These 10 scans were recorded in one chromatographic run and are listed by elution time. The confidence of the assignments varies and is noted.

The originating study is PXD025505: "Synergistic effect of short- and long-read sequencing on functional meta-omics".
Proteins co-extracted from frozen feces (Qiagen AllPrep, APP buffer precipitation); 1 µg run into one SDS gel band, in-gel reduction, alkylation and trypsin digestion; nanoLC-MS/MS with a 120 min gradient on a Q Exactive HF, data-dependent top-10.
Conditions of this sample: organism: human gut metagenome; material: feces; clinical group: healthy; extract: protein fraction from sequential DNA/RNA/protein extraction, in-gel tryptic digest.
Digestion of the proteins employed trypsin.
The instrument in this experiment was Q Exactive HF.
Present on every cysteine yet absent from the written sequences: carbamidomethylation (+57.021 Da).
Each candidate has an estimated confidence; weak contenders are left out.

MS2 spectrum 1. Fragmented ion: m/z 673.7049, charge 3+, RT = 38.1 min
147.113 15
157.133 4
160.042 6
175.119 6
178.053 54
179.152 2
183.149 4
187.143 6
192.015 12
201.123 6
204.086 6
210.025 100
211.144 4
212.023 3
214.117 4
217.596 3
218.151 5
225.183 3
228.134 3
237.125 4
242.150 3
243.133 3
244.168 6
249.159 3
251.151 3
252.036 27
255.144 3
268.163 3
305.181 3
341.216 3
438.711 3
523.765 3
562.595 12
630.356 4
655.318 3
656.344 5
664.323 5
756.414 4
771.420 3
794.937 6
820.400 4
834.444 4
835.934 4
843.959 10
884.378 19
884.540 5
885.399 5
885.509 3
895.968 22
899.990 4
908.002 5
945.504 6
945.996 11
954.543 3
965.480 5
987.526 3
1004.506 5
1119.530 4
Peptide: VQLVGDDLFVTNTERLAK selected as M+1, probability 0.35; or something else, probability 0.65
Peaks accounted for:
  147.113 y(1)
  218.151 y(2)
  244.168 y(4)^2
  228.134 b(2)
  341.216 b(3)
  987.526 b(9)
  201.123 y(2)-NH3
  835.934 b(15)-NH3^2

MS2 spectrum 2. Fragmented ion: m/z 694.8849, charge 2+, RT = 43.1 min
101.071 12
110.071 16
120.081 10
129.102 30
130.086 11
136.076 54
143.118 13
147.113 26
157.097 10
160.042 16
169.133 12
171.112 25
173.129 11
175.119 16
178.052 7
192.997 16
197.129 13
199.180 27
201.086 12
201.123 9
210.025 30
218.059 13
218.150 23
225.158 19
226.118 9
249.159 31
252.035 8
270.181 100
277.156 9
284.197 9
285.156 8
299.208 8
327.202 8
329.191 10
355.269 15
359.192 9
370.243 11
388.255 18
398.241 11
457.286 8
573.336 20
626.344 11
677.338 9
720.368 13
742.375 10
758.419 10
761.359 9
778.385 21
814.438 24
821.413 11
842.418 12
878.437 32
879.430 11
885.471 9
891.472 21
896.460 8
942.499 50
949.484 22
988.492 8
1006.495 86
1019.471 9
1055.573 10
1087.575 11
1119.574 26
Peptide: VGIIGAGTM[+15.9949]GQGIAK, probability 0.85; or something else, probability 0.15
Peaks accounted for:
  147.113 y(1)
  218.150 y(2)
  388.255 y(4)
  573.336 y(6)
  720.368 y(7)
  821.413 y(8)
  878.437 y(9)
  949.484 y(10)
  1006.495 y(11)
  1119.574 y(12)
  157.097 b(2)
  270.181 b(3)
  130.086 y(1)-NH3
  201.123 y(2)-NH3
  370.243 y(4)-H2O
  814.438 y(9)-CH4SO
  885.471 y(10)-CH4SO
  942.499 y(11)-CH4SO
  988.492 y(11)-H2O
  129.102 a(2)
  284.197 int. GII
  101.071 imm. Q

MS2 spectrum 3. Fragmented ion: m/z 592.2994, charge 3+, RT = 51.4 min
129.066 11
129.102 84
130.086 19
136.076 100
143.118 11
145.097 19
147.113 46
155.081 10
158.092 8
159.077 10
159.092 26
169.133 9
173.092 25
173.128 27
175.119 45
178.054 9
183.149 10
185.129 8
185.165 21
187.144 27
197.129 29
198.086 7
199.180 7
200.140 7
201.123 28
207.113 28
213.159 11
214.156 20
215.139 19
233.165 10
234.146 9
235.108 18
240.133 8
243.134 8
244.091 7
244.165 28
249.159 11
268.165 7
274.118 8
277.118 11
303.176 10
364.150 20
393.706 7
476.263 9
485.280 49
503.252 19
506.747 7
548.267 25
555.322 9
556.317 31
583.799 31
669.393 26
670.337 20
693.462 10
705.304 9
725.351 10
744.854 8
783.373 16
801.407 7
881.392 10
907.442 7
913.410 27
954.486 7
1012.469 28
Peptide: ATLSFELVDQHNNASK selected as M+1, probability 0.90
Peaks accounted for:
  147.113 y(1)
  234.146 y(2)
  670.337 y(6)
  913.410 y(8)
  1012.469 y(9)
  506.747 y(9)^2
  744.854 y(13)^2
  801.407 y(14)^2
  173.092 b(2)
  129.102 y(1)-H2O
  130.086 y(1)-NH3
  155.081 b(2)-H2O
  268.165 b(3)-H2O
  145.097 a(2)

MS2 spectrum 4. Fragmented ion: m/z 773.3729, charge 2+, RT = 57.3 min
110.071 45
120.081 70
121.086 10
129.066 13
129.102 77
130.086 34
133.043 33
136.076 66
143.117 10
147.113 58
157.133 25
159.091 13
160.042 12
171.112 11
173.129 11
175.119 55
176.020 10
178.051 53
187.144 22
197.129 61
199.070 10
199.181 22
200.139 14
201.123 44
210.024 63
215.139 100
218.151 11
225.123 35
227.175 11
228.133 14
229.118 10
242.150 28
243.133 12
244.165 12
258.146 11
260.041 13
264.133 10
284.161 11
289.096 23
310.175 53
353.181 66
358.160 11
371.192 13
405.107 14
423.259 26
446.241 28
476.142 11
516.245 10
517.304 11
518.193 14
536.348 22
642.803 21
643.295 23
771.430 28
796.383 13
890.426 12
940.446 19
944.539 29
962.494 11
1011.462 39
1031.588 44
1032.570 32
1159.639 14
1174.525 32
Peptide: EIQYACDEIIYK selected as M+1, probability 0.99
Peaks accounted for:
  147.113 y(1)
  310.175 y(2)
  423.259 y(3)
  536.348 y(4)
  940.446 y(7)
  1174.525 y(9)
  243.133 b(2)
  371.192 b(3)
  129.102 y(1)-H2O
  130.086 y(1)-NH3
  642.803 y(10)-H2O^2
  643.295 y(10)-NH3^2
  225.123 b(2)-H2O
  353.181 b(3)-H2O
  516.245 b(4)-H2O
  215.139 a(2)
  358.160 int. DEI
  405.107 int. CDE
  476.142 int. ACDE
  518.193 int. CDEI
  133.043 imm. C(cam)
  136.076 imm. Y

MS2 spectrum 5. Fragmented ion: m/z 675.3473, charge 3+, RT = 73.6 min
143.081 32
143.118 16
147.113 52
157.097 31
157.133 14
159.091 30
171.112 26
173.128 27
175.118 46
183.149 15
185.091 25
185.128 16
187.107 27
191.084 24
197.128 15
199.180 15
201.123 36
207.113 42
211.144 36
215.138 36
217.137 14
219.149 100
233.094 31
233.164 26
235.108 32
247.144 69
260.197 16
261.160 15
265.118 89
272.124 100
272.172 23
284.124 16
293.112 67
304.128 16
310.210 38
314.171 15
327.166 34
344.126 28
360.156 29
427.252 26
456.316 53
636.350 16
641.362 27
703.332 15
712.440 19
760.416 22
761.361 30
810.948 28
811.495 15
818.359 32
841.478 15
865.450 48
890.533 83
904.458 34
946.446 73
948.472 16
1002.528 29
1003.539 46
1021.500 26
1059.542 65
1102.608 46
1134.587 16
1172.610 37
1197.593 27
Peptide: YEMLDVVLIKDNEGVER selected as M+2, probability 0.99
Peaks accounted for:
  175.118 y(1)
  703.332 y(6)
  818.359 y(7)
  946.446 y(8)
  1059.542 y(9)
  1172.610 y(10)
  636.350 y(11)^2
  865.450 y(15)^2
  293.112 b(2)
  265.118 a(2)
  314.171 int. DVV
  360.156 int. MLD
  427.252 int. LDVV

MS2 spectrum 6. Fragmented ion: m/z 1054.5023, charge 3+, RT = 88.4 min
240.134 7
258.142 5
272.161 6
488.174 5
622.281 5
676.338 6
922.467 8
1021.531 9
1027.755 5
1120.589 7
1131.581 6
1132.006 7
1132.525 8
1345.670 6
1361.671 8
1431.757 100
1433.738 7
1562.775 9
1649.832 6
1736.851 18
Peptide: unidentified

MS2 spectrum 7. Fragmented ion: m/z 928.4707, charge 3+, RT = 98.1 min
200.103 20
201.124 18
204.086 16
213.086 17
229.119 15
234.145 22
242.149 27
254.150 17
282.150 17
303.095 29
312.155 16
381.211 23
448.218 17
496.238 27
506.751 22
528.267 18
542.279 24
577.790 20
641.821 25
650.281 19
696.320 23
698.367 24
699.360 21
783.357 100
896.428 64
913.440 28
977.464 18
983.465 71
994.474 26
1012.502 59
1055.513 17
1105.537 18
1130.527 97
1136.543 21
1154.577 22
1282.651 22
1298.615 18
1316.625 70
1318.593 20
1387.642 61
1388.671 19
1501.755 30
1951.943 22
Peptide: EANKQNEVVAAQLASVFSLSAEDFSK selected as M+1, probability 0.99
Peaks accounted for:
  234.145 y(2)
  381.211 y(3)
  496.238 y(4)
  696.320 y(6)
  783.357 y(7)
  896.428 y(8)
  983.465 y(9)
  1130.527 y(10)
  1316.625 y(12)
  913.440 b(8)
  1012.502 b(9)
  506.751 b(9)^2
  542.279 b(10)^2
  1154.577 b(11)
  577.790 b(11)^2
  1282.651 b(12)
  641.821 b(12)^2
  698.367 b(13)^2
  1298.615 y(12)-H2O
  448.218 b(8)-H2O^2
  200.103 int. AQ
  201.124 int. SL
  229.119 int. EV
  242.149 int. QL

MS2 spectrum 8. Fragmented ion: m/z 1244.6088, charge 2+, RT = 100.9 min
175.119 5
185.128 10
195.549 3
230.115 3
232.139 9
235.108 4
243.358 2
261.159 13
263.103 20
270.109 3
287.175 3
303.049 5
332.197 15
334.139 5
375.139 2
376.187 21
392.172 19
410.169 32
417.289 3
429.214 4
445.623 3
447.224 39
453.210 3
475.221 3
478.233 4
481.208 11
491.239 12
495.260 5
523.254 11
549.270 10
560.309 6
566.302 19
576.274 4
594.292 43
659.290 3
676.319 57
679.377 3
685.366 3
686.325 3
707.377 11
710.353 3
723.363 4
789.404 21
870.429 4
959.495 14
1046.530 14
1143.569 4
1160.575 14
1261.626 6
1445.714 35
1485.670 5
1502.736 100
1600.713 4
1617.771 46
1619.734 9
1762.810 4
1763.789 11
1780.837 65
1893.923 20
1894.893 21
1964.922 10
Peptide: FDFLAIYDGPSTNSGLIGQVCGR selected as M+1, probability 0.99
Peaks accounted for:
  175.119 y(1)
  232.139 y(2)
  392.172 y(3)
  491.239 y(4)
  676.319 y(6)
  789.404 y(7)
  959.495 y(9)
  1046.530 y(10)
  1160.575 y(11)
  1261.626 y(12)
  1445.714 y(14)
  723.363 y(14)^2
  1502.736 y(15)
  1617.771 y(16)
  1780.837 y(17)
  1893.923 y(18)
  1964.922 y(19)
  263.103 b(2)
  410.169 b(3)
  523.254 b(4)
  594.292 b(5)
  707.377 b(6)
  870.429 b(7)
  375.139 y(3)-NH3
  659.290 y(6)-NH3
  1143.569 y(11)-NH3
  1600.713 y(16)-NH3
  1762.810 y(17)-H2O
  1763.789 y(17)-NH3
  576.274 b(5)-H2O
  235.108 a(2)
  495.260 a(4)
  679.377 a(6)
  185.128 int. LA
  261.159 int. FL
  270.109 int. DGP
  332.197 int. FLA
  376.187 int. DFL
  447.224 int. DFLA

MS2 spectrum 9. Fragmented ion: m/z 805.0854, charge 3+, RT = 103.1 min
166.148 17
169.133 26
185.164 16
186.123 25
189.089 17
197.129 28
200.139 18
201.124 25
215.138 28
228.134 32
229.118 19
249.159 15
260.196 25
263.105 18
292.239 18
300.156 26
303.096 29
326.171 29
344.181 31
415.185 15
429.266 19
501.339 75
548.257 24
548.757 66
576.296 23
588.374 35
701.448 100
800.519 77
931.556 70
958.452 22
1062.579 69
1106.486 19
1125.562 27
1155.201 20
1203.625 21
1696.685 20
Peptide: ITEIYEGTSEVQMMVISGALLK selected as M+1, probability 0.90
Peaks accounted for:
  260.196 y(2)
  501.339 y(5)
  588.374 y(6)
  701.448 y(7)
  800.519 y(8)
  931.556 y(9)
  215.138 b(2)
  344.181 b(3)
  197.129 b(2)-H2O
  326.171 b(3)-H2O
  200.139 int. VQ-CO
  201.124 int. IS
  228.134 int. VQ
  229.118 int. EV

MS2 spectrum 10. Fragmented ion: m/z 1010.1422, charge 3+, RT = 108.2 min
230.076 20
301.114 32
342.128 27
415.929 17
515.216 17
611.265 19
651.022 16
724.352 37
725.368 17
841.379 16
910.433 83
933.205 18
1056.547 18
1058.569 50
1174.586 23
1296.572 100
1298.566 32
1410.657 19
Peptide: DNAIDVYIGDTPEDVIGDDVWAETFTR selected as M+2, probability 0.60; or something else, probability 0.40
Peaks accounted for:
  724.352 y(6)
  910.433 y(7)
  1296.572 y(11)
  230.076 b(2)
  301.114 b(3)
  1298.566 y(23)-NH3^2
  611.265 b(6)-NH3
  342.128 int. PED